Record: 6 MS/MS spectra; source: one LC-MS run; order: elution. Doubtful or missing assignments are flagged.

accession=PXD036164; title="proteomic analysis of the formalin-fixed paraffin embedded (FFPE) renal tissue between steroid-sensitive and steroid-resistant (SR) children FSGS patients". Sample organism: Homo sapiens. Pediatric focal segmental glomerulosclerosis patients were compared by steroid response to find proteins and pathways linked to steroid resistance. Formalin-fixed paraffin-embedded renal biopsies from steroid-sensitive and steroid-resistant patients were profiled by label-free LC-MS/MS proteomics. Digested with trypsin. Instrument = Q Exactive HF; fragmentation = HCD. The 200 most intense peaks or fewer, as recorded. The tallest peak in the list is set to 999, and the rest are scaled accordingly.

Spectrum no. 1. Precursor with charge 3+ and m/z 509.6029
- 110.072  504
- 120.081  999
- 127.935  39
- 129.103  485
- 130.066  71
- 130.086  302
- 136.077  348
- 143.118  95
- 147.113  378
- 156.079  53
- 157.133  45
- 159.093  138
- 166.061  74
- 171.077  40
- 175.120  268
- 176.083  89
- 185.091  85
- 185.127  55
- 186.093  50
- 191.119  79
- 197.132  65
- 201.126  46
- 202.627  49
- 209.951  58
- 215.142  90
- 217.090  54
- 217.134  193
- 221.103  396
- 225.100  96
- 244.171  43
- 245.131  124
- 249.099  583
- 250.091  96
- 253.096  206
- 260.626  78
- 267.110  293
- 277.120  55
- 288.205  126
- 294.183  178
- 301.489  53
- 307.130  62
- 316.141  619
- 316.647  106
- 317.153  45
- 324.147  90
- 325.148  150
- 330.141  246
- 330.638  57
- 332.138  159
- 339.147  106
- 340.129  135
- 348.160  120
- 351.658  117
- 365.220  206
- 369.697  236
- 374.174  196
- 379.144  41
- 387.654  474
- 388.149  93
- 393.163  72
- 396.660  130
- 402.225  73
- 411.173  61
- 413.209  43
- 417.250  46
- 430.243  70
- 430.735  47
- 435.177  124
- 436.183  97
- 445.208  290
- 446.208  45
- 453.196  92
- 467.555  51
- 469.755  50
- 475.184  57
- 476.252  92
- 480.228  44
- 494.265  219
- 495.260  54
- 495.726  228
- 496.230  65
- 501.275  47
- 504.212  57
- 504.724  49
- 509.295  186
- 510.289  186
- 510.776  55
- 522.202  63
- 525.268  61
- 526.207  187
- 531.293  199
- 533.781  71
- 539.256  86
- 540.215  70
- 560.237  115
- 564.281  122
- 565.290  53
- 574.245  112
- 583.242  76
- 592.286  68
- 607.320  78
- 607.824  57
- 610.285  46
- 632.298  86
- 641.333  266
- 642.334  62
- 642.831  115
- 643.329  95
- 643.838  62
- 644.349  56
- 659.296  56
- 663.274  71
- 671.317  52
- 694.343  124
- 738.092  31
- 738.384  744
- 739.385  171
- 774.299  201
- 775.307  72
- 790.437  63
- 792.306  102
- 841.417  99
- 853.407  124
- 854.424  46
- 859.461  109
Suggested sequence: ELAFQISKE[Methyl]YER
Conf.: doubtful
Close rivals: ELAFQISKEYE[Methyl]R, doubtful
Annotation under the best match:
y1	175.12
y4	610.29
y5	738.38
y5++	369.70
y6++	413.21
y7++	469.76
y8++	533.78
y9++	607.32
y10++	642.83
y4-H2O	592.29
y8-NH3++	525.27
a2	215.14
internal FQIS	476.25
Imm-F	120.08
Imm-Y	136.08
y9++ iso1	607.82
y10++ iso1	643.33
y5 iso1	739.39

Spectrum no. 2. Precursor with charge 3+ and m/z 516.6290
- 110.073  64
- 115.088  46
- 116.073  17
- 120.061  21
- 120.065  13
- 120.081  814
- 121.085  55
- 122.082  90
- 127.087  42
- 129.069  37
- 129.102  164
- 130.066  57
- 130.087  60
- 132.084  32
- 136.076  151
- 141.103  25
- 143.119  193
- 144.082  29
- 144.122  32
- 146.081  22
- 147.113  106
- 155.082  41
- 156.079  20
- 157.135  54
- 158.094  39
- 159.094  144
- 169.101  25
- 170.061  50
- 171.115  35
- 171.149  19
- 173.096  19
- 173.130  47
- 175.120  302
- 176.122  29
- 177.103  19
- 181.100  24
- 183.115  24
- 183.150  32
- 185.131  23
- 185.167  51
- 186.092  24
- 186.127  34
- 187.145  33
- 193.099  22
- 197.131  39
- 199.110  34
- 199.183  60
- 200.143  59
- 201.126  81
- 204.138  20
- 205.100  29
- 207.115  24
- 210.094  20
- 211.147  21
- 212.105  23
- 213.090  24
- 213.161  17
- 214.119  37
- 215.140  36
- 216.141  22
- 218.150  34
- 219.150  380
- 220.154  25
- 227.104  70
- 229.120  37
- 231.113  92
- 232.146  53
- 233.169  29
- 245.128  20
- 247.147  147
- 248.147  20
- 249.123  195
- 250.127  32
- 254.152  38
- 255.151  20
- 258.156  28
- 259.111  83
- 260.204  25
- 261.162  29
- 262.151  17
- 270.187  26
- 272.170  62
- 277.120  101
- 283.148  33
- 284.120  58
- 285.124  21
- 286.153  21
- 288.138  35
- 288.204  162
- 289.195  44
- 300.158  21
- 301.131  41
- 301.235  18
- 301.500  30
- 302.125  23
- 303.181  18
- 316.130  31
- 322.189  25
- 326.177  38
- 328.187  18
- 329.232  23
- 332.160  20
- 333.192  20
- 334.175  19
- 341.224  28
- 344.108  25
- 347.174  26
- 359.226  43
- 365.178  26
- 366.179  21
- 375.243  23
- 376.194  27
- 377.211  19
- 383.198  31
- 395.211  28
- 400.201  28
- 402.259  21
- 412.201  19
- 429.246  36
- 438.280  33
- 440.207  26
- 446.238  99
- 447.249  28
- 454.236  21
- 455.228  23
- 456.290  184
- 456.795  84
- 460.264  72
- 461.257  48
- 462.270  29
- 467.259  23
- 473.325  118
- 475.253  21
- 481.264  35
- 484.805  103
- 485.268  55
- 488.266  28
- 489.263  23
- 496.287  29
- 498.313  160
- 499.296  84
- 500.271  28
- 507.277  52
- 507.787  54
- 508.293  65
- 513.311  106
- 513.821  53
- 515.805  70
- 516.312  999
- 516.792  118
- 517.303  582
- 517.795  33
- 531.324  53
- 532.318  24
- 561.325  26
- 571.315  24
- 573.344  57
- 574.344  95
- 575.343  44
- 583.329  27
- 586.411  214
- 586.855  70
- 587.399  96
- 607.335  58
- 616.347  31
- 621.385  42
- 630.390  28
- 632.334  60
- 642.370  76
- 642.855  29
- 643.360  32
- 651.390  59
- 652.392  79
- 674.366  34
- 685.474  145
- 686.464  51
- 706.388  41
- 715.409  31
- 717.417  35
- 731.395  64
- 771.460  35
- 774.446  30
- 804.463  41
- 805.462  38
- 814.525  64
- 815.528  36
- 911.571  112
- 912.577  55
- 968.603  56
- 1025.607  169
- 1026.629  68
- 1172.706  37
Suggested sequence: VFEFGGPEVLK[Carbamidomethyl]LR
Conf.: fairly confident
Modifications: carbamidomethylation on K11
Elemental formula: C73H114N18O19
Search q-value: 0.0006
Annotation:
y1	175.12
y2	288.20
y3	473.33
y4	586.41
y5	685.47
y6	814.53
y7	911.57
y7++	456.29
y8	968.60
y8++	484.81
y9	1025.61
y9++	513.31
y10	1172.71
y10++	586.86
b2	247.15
b3	376.19
y1-NH3	158.09
y11-H2O++	642.37
y11-NH3++	642.86
a2	219.15
internal GGP	212.11
internal GPEV	383.20
Imm-F	120.08
Imm-F iso1	121.09
y1 iso1	176.12
a2 iso1	220.15
b2 iso1	248.15
y7++ iso1	456.80
y11-NH3++ iso1	643.36
y6 iso1	815.53
y7 iso1	912.58

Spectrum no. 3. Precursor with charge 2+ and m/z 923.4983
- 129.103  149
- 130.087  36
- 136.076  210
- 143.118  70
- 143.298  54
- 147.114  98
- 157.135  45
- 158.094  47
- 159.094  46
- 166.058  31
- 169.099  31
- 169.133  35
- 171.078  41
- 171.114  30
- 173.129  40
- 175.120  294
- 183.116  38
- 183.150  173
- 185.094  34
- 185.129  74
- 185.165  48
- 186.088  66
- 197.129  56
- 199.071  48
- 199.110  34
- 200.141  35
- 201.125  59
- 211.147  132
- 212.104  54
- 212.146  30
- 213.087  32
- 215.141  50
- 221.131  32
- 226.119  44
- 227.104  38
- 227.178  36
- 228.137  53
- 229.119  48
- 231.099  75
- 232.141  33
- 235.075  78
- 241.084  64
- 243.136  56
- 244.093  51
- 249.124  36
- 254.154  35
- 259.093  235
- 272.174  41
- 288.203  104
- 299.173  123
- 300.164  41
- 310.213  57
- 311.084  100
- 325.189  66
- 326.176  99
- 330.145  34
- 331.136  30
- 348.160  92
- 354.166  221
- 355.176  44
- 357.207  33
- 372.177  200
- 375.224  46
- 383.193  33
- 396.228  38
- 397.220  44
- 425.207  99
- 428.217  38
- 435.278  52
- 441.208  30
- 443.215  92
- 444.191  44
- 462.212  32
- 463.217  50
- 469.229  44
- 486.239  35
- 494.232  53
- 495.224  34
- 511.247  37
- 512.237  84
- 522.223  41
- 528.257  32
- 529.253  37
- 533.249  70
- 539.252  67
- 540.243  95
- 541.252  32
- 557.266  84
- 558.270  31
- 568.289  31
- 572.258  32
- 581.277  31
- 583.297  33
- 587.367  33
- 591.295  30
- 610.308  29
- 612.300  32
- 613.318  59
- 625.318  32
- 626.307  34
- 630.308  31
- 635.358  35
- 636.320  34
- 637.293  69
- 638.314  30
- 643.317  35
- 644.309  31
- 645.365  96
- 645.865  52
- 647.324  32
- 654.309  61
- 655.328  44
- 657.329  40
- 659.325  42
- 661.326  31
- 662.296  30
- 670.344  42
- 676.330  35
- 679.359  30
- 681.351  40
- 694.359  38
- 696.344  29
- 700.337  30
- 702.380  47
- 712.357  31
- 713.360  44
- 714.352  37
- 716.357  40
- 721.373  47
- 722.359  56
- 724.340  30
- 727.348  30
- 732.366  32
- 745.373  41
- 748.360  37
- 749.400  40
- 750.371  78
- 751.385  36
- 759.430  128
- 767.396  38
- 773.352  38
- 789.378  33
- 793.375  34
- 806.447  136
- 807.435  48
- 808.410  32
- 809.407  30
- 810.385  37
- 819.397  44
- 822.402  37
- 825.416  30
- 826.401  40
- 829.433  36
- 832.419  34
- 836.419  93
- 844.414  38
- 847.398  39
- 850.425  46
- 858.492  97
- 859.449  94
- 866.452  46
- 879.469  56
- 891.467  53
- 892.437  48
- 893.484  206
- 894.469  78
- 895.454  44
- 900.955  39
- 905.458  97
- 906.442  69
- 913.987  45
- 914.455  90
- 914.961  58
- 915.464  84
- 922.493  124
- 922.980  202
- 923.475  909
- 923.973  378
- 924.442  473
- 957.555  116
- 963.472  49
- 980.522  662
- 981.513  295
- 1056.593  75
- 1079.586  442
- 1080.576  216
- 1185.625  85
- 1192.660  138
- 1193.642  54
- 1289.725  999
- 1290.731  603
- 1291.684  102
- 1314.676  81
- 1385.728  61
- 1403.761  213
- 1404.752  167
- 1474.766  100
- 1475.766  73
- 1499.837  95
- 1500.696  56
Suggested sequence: EQ[Deamidated]LANPIVSSGNSLFLR
Conf.: confident
Modifications: deamidation on Q2
Elemental formula: C81H132N22O27
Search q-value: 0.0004
Annotation:
y1	175.12
y2	288.20
y3	435.28
y7	806.45
y8	893.48
y9	980.52
y10	1079.59
y11	1192.66
y12	1289.73
y12++	645.37
y13	1403.76
y13++	702.38
b2	259.09
b3	372.18
b4	443.22
b5	557.27
b6	654.31
b7	767.40
b8	866.45
y1-NH3	158.09
b2-H2O	241.08
b3-H2O	354.17
b4-H2O	425.21
b5-H2O	539.25
b6-NH3	637.29
b7-NH3	750.37
a2	231.10
internal LA-CO	157.14
internal SL-CO	173.13
internal LA	185.13
internal AN	186.09
internal SL	201.13
internal NP	212.10
internal Q[Deamidated]L-CO	215.14
internal Q[Deamidated]L	243.14
internal LAN	299.17
internal PIV	310.21
internal NPI	325.19
internal Q[Deamidated]LAN	428.22
b5 iso1	558.27
y12++ iso1	645.87
y12 iso1	1290.73

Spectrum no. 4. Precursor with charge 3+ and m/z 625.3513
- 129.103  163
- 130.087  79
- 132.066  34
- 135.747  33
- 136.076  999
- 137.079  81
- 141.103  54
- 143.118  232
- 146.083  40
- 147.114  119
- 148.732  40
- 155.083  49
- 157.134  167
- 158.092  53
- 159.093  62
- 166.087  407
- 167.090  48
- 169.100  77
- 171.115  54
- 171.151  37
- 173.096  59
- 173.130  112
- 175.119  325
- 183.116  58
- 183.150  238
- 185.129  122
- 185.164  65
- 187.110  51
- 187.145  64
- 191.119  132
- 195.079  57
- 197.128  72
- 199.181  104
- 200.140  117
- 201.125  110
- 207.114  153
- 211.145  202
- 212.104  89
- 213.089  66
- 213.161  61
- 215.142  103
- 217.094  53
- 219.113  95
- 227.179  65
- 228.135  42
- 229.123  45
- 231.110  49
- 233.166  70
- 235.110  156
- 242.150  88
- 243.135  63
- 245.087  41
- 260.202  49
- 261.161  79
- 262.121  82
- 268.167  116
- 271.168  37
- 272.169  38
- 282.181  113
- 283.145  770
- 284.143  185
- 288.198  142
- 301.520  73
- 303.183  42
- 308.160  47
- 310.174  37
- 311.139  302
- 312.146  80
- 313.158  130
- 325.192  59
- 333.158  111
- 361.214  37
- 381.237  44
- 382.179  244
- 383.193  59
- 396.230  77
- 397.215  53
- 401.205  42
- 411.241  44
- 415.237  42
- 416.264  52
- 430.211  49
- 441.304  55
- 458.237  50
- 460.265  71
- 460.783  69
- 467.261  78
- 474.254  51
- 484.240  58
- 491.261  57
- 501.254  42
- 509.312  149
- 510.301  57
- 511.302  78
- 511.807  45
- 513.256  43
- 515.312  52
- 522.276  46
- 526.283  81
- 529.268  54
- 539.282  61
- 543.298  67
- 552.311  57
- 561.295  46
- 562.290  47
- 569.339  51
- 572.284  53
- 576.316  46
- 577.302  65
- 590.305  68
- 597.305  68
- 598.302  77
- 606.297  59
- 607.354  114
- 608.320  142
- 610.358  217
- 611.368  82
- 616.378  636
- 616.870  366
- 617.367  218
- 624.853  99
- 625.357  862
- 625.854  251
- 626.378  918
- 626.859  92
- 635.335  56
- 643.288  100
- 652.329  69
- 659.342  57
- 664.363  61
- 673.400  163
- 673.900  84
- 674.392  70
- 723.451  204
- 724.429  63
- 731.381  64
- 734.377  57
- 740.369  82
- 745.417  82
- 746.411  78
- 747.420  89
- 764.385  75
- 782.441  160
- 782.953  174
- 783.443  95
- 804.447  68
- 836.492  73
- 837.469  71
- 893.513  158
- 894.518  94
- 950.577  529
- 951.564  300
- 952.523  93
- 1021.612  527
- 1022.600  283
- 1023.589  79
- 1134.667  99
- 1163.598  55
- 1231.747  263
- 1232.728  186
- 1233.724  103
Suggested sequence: FYAFNPLAGGLLTGK[Methyl]YK
Conf.: fairly confident
Modifications: methylation on K15
Elemental formula: C92H136N20O22
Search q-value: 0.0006
Annotation:
y1	147.11
y2	310.17
y4	509.31
y5	610.36
y6	723.45
y9	950.58
y10	1021.61
y10++	511.30
y12	1231.75
y12++	616.38
y13++	673.40
y15++	782.44
b2	311.14
b3	382.18
b5	643.29
y1-H2O	129.10
y1-NH3	130.09
a2	283.15
internal GGL	228.14
internal LAG	242.15
internal PLA	282.18
internal NPL	325.19
internal AFN	333.16
internal NPLA	396.23
internal AFNP	430.21
Imm-Y	136.08
Imm-Y iso1	137.08
b2 iso1	312.15
y10++ iso1	511.81
y13++ iso1	673.90

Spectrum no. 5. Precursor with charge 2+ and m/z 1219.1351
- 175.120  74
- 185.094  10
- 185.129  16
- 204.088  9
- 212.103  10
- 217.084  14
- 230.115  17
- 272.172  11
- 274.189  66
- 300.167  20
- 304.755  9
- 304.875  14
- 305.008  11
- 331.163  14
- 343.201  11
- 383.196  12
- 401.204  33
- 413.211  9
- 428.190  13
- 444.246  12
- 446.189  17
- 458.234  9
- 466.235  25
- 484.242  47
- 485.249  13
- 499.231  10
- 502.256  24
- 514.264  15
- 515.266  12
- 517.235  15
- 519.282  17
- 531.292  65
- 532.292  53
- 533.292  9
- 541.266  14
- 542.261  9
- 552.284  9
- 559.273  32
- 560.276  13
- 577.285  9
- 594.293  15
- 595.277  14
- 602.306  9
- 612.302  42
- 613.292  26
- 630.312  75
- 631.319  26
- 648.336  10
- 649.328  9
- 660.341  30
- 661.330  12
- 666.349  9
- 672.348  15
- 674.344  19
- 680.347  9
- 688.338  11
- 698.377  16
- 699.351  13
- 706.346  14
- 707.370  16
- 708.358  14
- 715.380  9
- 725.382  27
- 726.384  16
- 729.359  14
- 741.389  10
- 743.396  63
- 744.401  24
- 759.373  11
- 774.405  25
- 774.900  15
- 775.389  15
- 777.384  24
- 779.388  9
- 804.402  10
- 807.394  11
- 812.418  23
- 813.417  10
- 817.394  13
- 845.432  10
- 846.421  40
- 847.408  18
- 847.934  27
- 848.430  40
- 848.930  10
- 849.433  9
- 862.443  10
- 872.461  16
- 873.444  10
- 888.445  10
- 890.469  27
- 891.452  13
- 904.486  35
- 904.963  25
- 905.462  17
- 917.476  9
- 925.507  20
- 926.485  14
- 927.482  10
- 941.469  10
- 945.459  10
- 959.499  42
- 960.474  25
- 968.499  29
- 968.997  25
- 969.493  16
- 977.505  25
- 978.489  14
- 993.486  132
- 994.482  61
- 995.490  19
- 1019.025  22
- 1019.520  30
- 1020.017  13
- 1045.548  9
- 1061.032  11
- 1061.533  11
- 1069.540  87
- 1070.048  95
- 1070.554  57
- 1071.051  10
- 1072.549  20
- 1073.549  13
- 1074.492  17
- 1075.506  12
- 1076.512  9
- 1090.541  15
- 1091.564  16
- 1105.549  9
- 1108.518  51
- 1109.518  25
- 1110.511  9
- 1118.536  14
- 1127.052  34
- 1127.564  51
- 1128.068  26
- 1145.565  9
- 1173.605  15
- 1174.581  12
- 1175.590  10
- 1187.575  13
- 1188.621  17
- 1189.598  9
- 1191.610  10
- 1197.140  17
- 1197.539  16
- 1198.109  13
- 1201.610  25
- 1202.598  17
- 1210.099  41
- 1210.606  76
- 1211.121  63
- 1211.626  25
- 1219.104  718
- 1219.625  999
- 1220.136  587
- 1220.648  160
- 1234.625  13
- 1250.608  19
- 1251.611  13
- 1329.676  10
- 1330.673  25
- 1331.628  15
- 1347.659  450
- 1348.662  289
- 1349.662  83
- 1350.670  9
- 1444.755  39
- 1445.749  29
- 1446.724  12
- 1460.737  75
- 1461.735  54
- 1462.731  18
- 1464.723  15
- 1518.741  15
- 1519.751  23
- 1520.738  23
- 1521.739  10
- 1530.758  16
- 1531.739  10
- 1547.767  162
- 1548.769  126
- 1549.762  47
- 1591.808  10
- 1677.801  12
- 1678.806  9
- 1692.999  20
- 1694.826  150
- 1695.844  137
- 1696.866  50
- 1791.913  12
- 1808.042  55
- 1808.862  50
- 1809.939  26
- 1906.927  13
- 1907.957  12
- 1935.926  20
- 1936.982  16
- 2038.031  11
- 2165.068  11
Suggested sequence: AIDTTQLFSLPK[Methyl]DFWEQEVR
Conf.: fairly confident
Modifications: methylation on K12
Elemental formula: C112H169N27O34
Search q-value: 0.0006
Annotation:
y1	175.12
y2	274.19
y4	531.29
y5	660.34
y6	846.42
y7	993.49
y8	1108.52
y9	1250.61
y10	1347.66
y10++	674.34
y11	1460.74
y12	1547.77
y12++	774.41
y13	1694.83
y13++	847.93
y14++	904.49
y15++	968.50
y16++	1019.03
y17++	1069.54
y18++	1127.05
b2	185.13
b4	401.20
b5	502.26
b6	630.31
b7	743.40
b8	890.47
b9	977.51
b13	1444.76
b16	1906.93
y4-NH3	514.26
y10-H2O	1329.68
y10-NH3	1330.67
y12-NH3	1530.76
y13-NH3	1677.80
y17-NH3++	1061.03
y18-NH3++	1118.54
b4-H2O	383.20
b5-H2O	484.24
b6-H2O	612.30
b6-NH3	613.29
b7-H2O	725.38
b8-H2O	872.46
b8-NH3	873.44
b9-H2O	959.50
b9-NH3	960.47
b10-H2O	1072.55
b16-NH3++	945.46
prec-H2O++	1210.10
prec-NH3++	1210.61
internal TQ-H2O	212.10
internal DT	217.08
internal TQ	230.12
internal TTQ	331.16
internal TQL	343.20
internal TTQL	444.25
internal DTTQ	446.19
internal PK[Methyl]DFWE	817.39
b5-H2O iso1	485.25
b6 iso1	631.32
b7-H2O iso1	726.38
b7 iso1	744.40
y12++ iso1	774.90
y13++ iso1	848.43
y13++ iso2	848.93
y13++ iso3	849.43
y15++ iso1	969.00
y15++ iso2	969.49
y7 iso1	994.48
y7 iso2	995.49
y16++ iso1	1019.52
y16++ iso2	1020.02
y17-NH3++ iso1	1061.53
y17++ iso1	1070.05
y17++ iso2	1070.55
y17++ iso3	1071.05
b10-H2O iso1	1073.55
y8 iso1	1109.52
y9 iso1	1251.61
y10 iso1	1348.66
y10 iso2	1349.66
y10 iso3	1350.67
b13 iso1	1445.75
y11 iso1	1461.74
y11 iso2	1462.73
y12 iso1	1548.77
y12 iso2	1549.76
y13-NH3 iso1	1678.81

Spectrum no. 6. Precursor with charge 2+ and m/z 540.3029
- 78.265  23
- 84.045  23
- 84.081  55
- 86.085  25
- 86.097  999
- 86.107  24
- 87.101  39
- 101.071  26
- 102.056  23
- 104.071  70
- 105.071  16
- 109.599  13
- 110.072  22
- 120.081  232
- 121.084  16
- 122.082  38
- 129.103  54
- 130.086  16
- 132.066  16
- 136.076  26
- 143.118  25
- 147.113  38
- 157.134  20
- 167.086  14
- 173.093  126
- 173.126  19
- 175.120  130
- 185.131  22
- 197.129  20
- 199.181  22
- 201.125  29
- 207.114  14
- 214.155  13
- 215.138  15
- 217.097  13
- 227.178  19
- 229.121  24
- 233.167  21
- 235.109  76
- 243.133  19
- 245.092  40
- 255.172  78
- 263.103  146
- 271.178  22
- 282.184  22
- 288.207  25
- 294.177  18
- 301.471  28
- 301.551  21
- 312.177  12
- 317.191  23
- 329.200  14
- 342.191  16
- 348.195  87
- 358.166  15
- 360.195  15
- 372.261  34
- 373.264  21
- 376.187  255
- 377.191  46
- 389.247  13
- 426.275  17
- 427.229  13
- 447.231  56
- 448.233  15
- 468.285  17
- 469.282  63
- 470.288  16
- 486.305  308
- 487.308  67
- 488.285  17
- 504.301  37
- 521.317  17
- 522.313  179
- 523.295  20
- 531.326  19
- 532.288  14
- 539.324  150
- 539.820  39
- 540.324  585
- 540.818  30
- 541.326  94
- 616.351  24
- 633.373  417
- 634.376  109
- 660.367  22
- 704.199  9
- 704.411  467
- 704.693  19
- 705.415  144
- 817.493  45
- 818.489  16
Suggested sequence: [Formyl]-SFLAFPTLR
Conf.: fairly confident
Modifications: formylation on the N-terminus
Elemental formula: C52H78N12O13
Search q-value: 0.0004
Annotation:
y1	175.12
y2	288.21
y4	486.31
y5	633.37
y5++	317.19
y6	704.41
y7	817.49
b2	263.10
b3	376.19
y2-NH3	271.18
y4-NH3	469.28
y5-NH3	616.35
b2-H2O	245.09
a2	235.11
a3	348.20
internal LA-CO	157.13
internal LA	185.13
internal TL-H2O	197.13
internal TL	215.14
Imm-L/I	86.10
Imm-F	120.08
Imm-L/I iso1	87.10
Imm-F iso1	121.08
b3 iso1	377.19
y4-NH3 iso1	470.29
y4 iso1	487.31
y5 iso1	634.38
y6 iso1	705.42